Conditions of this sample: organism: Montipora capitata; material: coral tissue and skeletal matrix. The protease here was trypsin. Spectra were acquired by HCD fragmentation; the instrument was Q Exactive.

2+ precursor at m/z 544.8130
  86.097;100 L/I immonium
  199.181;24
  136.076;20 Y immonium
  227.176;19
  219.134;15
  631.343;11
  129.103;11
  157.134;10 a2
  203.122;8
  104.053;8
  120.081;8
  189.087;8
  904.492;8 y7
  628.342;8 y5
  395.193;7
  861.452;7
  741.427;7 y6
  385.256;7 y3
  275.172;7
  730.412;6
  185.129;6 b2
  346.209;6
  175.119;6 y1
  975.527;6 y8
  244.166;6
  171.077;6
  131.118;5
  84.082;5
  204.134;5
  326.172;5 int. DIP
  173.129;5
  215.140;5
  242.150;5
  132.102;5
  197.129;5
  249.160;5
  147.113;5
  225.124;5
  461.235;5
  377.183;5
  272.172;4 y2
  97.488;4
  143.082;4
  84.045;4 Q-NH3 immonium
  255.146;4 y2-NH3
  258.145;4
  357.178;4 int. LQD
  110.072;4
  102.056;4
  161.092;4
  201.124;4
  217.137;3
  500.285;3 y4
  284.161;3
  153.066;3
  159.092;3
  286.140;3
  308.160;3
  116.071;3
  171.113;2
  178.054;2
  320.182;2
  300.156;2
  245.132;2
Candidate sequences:
#1 IAYLQDIPR | confident, 99%
PTMs: none | Formula: C50H81N13O14 | Monoisotopic mass: 1087.6026 Da | Precursor mass error: +8.1 ppm | Matched intensity: 42% | Observed mass: 1087.611 Da | Order taken from the database: none